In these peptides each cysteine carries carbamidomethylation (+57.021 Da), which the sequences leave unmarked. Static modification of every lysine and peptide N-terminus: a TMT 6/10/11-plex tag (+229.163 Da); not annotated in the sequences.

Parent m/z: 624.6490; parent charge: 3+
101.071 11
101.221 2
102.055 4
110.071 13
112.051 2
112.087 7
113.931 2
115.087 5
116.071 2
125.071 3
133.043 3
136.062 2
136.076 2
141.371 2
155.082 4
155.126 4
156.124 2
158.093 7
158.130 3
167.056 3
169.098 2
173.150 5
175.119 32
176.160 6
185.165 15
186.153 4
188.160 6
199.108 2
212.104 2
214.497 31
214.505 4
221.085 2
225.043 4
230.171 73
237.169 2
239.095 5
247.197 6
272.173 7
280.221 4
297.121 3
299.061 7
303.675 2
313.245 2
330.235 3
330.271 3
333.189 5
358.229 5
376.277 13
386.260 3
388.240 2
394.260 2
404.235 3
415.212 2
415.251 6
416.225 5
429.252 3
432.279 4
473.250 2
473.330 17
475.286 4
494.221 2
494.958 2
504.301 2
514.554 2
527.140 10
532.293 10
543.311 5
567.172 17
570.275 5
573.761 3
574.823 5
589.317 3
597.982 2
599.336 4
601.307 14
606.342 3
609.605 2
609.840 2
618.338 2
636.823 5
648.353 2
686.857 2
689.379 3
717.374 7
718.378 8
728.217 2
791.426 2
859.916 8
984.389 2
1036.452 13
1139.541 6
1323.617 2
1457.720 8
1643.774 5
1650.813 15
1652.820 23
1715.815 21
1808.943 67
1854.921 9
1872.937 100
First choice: SSQGQPWRDQGPGSR (90%)
Mods: only the fixed ones | Calculated monoisotopic mass: 1870.9237 Da | Matched intensity: 23% | Backbone bonds with an ion: 8 of 14 | Protein match: Constitutive coactivator of peroxisome proliferator-activated receptor gamma (FAM120B, Q96EK7) | Taxon: Homo sapiens | Residues the ladder does not order: S1-S2, P6-D9, P12-S14
Annotated peaks: 175.119 (y1), 416.225 (y4), 473.250 (y5), 601.307 (y6), 404.235 (b2), 532.293 (b3), 589.317 (b4), 717.374 (b5), 158.093 (y1-NH3), 1323.617 (y12-NH3), 504.301 (a3), 689.379 (a5), 101.071 (immonium Q), 112.087 (immonium R-NH3), 230.171 (intact tag)

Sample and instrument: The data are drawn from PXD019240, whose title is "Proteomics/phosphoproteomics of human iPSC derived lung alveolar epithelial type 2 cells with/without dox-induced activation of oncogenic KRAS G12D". Origin (species): Homo sapiens. Conditions of this sample: strain: iPSC line with NKX2-1 GFP and SFTPC tdTomato reporters; material: iPSC-derived alveolar epithelial type 2 cells; genotype: doxycycline-inducible KRAS G12D in AAVS1; extract: whole proteome; tmt mix: doxycycline vs vehicle. Cleavage enzyme: trypsin. MS instrument: Q Exactive HF-X. Peaks come from MaxQuant's processed lists, in which most multiply charged fragments are given as 1+.